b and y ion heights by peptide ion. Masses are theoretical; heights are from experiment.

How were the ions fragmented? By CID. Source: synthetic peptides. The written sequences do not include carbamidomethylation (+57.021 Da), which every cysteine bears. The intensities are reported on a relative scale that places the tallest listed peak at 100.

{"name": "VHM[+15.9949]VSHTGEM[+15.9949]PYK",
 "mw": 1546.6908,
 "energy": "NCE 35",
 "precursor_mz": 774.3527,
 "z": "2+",
 "ions": [[237.13, 31.7, "b2"], [384.17, 28.3, "b3"], [407.23, 50.0, "y3"], [483.24, 18.3, "b4"], [554.26, 31.7, "y4"], [570.27, 10.0, "b5"], [571.24, 6.7, "b10++"], [582.77, 5.0, "y10++"], [619.77, 1.7, "b11++"], [656.29, 81.7, "y11++"], [683.31, 6.7, "y5"], [701.30, 36.7, "b12++"], [707.33, 20.0, "b6"], [724.82, 100.0, "y12++"], [740.33, 33.3, "y6"], [808.38, 15.0, "b7"], [841.38, 33.3, "y7"], [978.43, 23.3, "y8"], [994.44, 33.3, "b9"], [1065.47, 61.7, "y9"], [1141.48, 35.0, "b10"], [1164.54, 41.7, "y10"], [1311.57, 36.7, "y11"], [1401.59, 5.0, "b12"]]}

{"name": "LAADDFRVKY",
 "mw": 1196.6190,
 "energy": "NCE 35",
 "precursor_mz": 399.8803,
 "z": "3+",
 "ions": [[182.08, 4.0, "y1"], [185.13, 17.0, "b2"], [256.17, 1.0, "b3"], [310.18, 1.0, "y2"], [356.71, 31.0, "y5++"], [371.19, 4.0, "b4"], [414.22, 8.0, "y6++"], [471.74, 5.0, "y7++"], [486.22, 7.0, "b5"], [507.26, 100.0, "y8++"], [542.77, 33.0, "y9++"], [712.41, 1.0, "y5"]]}

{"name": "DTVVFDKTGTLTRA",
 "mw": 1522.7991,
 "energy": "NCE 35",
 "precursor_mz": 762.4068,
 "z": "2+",
 "ions": [[246.16, 2.0, "y2"], [316.15, 18.2, "b3"], [347.20, 4.0, "y3"], [415.22, 20.2, "b4"], [424.25, 4.0, "y8++"], [453.73, 3.0, "b8++"], [460.29, 7.1, "y4"], [481.77, 9.1, "y9++"], [532.77, 5.1, "b10++"], [555.30, 22.2, "y10++"], [561.34, 13.1, "y5"], [562.29, 8.1, "b5"], [589.31, 2.0, "b11++"], [604.84, 51.5, "y11++"], [618.36, 46.5, "y6"], [639.83, 2.0, "b12++"], [654.37, 15.1, "y12++"], [677.31, 8.1, "b6"], [704.89, 57.6, "y13++"], [717.88, 42.4, "b13++"], [719.40, 79.8, "y7"], [805.41, 2.0, "b7"], [847.50, 70.7, "y8"], [906.46, 15.1, "b8"], [962.53, 62.6, "y9"], [963.48, 21.2, "b9"], [1064.53, 2.0, "b10"], [1109.59, 100.0, "y10"], [1177.61, 1.0, "b11"], [1208.66, 27.3, "y11"], [1307.73, 2.0, "y12"]]}

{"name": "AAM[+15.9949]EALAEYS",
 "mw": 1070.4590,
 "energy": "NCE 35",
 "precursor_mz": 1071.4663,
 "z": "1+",
 "ions": [[490.20, 2.0, "b5"], [603.28, 9.0, "b6"], [674.32, 14.0, "b7"], [782.36, 2.0, "y7"], [803.36, 42.0, "b8"], [966.42, 100.0, "b9"]]}

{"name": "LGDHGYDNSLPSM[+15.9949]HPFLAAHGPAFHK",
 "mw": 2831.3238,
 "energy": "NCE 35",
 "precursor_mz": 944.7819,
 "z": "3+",
 "ions": [[284.17, 3.3, "y2"], [423.20, 8.3, "b4"], [431.24, 5.0, "y3"], [432.73, 5.0, "y8++"], [468.25, 3.3, "y9++"], [480.22, 8.3, "b5"], [502.28, 3.3, "y4"], [585.26, 3.3, "b11++"], [598.32, 5.0, "y11++"], [599.33, 10.0, "y5"], [628.78, 3.3, "b12++"], [643.28, 13.3, "b6"], [646.85, 31.7, "y12++"], [656.35, 26.7, "y6"], [702.30, 3.3, "b13++"], [715.38, 10.0, "y13++"], [758.31, 38.3, "b7"], [770.83, 15.0, "b14++"], [788.90, 8.3, "y14++"], [793.41, 28.3, "y7"], [819.35, 6.7, "b15++"], [832.41, 6.7, "y15++"], [864.45, 16.7, "y8"], [872.35, 33.3, "b8"], [880.94, 100.0, "y16++"], [892.89, 18.3, "b16++"], [935.48, 45.0, "y9"], [937.48, 1.7, "y17++"], [949.43, 1.7, "b17++"], [959.39, 10.0, "b9"], [981.00, 13.3, "y18++"], [984.95, 8.3, "b18++"], [1020.47, 18.3, "b19++"], [1038.02, 25.0, "y19++"], [1048.57, 20.0, "y10"], [1072.47, 46.7, "b10"], [1089.00, 28.3, "b20++"], [1095.53, 25.0, "y20++"], [1117.51, 11.7, "b21++"], [1166.03, 8.3, "b22++"], [1169.52, 6.7, "b11"], [1177.06, 6.7, "y21++"], [1195.64, 11.7, "y11"], [1201.55, 8.3, "b23++"], [1205.57, 45.0, "y22++"], [1256.55, 5.0, "b12"], [1275.09, 21.7, "b24++"], [1292.69, 48.3, "y12"], [1343.62, 11.7, "b25++"], [1403.59, 8.3, "b13"], [1429.75, 5.0, "y13"], [1540.65, 10.0, "b14"], [1760.87, 1.7, "y16"]]}

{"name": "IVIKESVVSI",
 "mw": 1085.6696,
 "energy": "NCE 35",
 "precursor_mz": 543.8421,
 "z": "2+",
 "ions": [[213.16, 22.0, "b2"], [219.13, 51.0, "y2"], [318.20, 9.0, "y3"], [326.24, 8.0, "b3"], [381.22, 2.0, "y7++"], [385.24, 3.0, "b7++"], [417.27, 6.0, "y4"], [434.78, 11.0, "b8++"], [437.77, 3.0, "y8++"], [454.34, 5.0, "b4"], [478.29, 44.0, "b9++"], [487.30, 11.0, "y9++"], [504.30, 4.0, "y5"], [583.38, 4.0, "b5"], [633.35, 3.0, "y6"], [670.41, 10.0, "b6"], [761.44, 11.0, "y7"], [769.48, 19.0, "b7"], [868.55, 100.0, "b8"], [874.52, 58.0, "y8"], [955.58, 15.0, "b9"], [973.59, 2.0, "y9"]]}

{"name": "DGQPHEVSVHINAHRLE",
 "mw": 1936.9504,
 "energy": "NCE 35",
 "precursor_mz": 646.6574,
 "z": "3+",
 "ions": [[277.66, 1.0, "y4++"], [301.11, 3.0, "b3"], [370.20, 2.0, "y6++"], [417.25, 4.0, "y3"], [425.69, 2.0, "b8++"], [426.74, 4.0, "y7++"], [495.27, 7.0, "y8++"], [535.23, 6.0, "b5"], [543.75, 10.0, "b10++"], [544.80, 9.0, "y9++"], [554.30, 10.0, "y4"], [588.32, 11.0, "y10++"], [600.29, 8.0, "b11++"], [625.34, 12.0, "y5"], [637.85, 8.0, "y11++"], [657.32, 2.0, "b12++"], [664.27, 2.0, "b6"], [692.83, 5.0, "b13++"], [702.37, 19.0, "y12++"], [739.38, 20.0, "y6"], [761.36, 6.0, "b14++"], [763.34, 5.0, "b7"], [770.90, 15.0, "y13++"], [819.43, 100.0, "y14++"], [839.41, 3.0, "b15++"], [852.47, 11.0, "y7"], [895.96, 8.0, "b16++"], [949.44, 3.0, "b9"], [989.53, 2.0, "y8"], [1086.50, 2.0, "b10"]]}

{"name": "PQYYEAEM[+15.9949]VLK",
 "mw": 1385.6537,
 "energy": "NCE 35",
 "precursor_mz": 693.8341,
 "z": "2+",
 "ions": [[226.12, 33.0, "b2"], [260.20, 4.0, "y2"], [359.27, 3.0, "y3"], [389.18, 26.0, "b3"], [499.75, 2.0, "y8++"], [506.30, 10.0, "y4"], [552.25, 12.0, "b4"], [581.28, 1.0, "y9++"], [635.34, 10.0, "y5"], [645.31, 3.0, "y10++"], [681.29, 12.0, "b5"], [706.38, 22.0, "y6"], [752.33, 7.0, "b6"], [835.42, 26.0, "y7"], [881.37, 8.0, "b7"], [998.49, 48.0, "y8"], [1028.40, 6.0, "b8"], [1127.47, 9.0, "b9"], [1161.55, 100.0, "y9"], [1240.56, 10.0, "b10"], [1289.61, 3.0, "y10"]]}

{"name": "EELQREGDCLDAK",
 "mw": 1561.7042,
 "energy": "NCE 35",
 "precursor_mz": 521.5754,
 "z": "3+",
 "ions": [[218.15, 5.0, "y2"], [303.65, 3.0, "y5++"], [333.18, 4.0, "y3"], [361.16, 3.0, "y6++"], [389.67, 5.0, "y7++"], [446.26, 6.0, "y4"], [454.19, 4.0, "y8++"], [479.22, 2.0, "b8++"], [532.25, 100.0, "y9++"], [596.27, 20.0, "y10++"], [606.29, 12.0, "y5"], [652.82, 8.0, "y11++"], [673.29, 6.0, "b11++"], [721.32, 8.0, "y6"], [778.34, 11.0, "y7"], [907.38, 3.0, "y8"]]}

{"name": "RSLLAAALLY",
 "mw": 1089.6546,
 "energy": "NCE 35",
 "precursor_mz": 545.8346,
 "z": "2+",
 "ions": [[182.08, 5.0, "y1"], [295.17, 13.0, "y2"], [342.21, 2.0, "b7++"], [398.76, 30.0, "b8++"], [408.25, 3.0, "y3"], [455.30, 100.0, "b9++"], [470.31, 1.0, "b4"], [479.29, 2.0, "y4"], [612.38, 3.0, "b6"], [683.42, 8.0, "b7"], [796.50, 36.0, "b8"], [909.59, 11.0, "b9"]]}

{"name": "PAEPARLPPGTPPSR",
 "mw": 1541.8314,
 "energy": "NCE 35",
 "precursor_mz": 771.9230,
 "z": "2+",
 "ions": [[298.14, 2.0, "b3"], [404.72, 1.0, "y8++"], [456.26, 11.0, "y4"], [539.31, 4.0, "y10++"], [557.30, 2.0, "y5"], [614.33, 12.0, "y6"], [622.33, 12.0, "b6"], [623.36, 100.0, "y12++"], [684.87, 3.0, "b14++"], [687.88, 2.0, "y13++"], [711.38, 5.0, "y7"], [723.40, 11.0, "y14++"], [735.41, 11.0, "b7"], [808.43, 33.0, "y8"], [832.47, 1.0, "b8"], [921.52, 15.0, "y9"], [986.54, 2.0, "b10"], [1087.59, 11.0, "b11"], [1368.73, 4.0, "b14"]]}